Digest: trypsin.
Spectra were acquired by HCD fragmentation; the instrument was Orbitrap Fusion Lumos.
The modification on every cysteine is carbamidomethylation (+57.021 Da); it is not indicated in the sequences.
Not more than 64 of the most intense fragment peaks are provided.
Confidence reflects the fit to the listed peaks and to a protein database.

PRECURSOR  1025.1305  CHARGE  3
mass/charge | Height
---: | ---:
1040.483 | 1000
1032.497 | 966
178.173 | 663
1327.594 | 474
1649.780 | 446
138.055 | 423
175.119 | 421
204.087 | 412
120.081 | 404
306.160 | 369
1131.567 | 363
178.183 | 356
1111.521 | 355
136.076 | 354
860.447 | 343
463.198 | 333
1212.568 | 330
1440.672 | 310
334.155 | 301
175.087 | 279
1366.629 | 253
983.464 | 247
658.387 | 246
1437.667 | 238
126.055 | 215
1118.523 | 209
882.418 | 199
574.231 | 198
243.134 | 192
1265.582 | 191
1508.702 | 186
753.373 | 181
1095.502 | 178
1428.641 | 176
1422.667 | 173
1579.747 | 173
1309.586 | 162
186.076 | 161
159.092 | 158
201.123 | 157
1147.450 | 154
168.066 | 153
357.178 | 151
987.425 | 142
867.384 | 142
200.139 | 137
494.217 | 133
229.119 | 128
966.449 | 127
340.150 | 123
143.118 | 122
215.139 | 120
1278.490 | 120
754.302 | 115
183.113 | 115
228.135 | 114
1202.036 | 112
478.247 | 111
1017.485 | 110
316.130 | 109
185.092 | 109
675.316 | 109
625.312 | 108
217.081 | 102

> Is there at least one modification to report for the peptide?
No, none to report.

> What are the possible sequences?
QVEVDCQQCMLEILDTAGTEQFTAMR [confident, 99%]

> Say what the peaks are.
| m/z | ion |
|---|---|
| 120.081 | imm. F |
| 175.119 | y1 |
| 200.139 | a2 |
| 228.135 | b2 |
| 306.160 | y2 |
| 340.150 | b3-NH3 |
| 357.178 | b3 |
| 478.247 | y4 |
| 625.312 | y5 |
| 753.373 | y6 |
| 882.418 | y7 |
| 983.464 | y8 |
| 987.425 | b8 |
| 1040.483 | y9 |
| 1111.521 | y10 |
| 1147.450 | b9 |
| 1212.568 | y11 |
| 1278.490 | b10 |
| 1309.586 | y22(2+) |
| 1327.594 | y12 |
| 1422.667 | y13-H2O |
| 1440.672 | y13 |

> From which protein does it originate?
Ras-related protein Rap-1A (RAP1A, P62834, Homo sapiens), residues 43 to 68; number of other genes with the same peptide: 2.